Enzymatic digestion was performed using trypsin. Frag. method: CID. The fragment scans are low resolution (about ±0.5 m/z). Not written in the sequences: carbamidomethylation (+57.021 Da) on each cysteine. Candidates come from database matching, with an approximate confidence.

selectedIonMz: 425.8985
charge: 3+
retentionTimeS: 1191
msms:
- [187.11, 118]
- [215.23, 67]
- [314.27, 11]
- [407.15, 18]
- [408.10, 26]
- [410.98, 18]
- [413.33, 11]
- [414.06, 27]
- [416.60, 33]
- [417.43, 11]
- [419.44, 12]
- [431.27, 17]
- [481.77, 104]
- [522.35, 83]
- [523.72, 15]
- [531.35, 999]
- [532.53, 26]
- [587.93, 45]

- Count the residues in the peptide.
  The peptide is 12 residues long.

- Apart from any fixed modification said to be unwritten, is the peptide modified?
  Yes. Mods: a heavy SILAC label on K12.

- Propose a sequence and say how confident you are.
  TLVTHQTGPEGK[Label:13C(6)15N(2)], probability 99%

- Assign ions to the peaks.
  {"187.11": "a2", "215.23": "b2", "481.77": "y9^2", "522.35": "y10-18^2", "531.35": "y10^2", "587.93": "y11^2"}

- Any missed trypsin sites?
  The peptide contains none.